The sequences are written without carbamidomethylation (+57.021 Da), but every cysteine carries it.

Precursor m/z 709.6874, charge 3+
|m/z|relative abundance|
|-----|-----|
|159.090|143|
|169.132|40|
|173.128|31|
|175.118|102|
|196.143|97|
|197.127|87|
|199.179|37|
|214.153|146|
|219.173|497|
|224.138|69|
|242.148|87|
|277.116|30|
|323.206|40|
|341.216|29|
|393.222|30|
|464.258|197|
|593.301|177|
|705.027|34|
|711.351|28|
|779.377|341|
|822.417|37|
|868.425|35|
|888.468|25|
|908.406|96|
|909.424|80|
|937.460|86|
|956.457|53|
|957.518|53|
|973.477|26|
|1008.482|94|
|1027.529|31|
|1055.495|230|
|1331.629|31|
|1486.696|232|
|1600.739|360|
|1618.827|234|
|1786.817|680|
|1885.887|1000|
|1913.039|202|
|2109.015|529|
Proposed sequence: unidentified

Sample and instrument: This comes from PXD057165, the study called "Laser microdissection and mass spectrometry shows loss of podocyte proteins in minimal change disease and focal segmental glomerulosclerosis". Sample origin: Homo sapiens. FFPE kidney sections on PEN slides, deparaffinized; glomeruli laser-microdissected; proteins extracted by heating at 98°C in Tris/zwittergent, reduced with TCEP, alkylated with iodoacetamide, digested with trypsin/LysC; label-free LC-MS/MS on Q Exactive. The enzyme used for digestion was trypsin. Instrument = Q Exactive.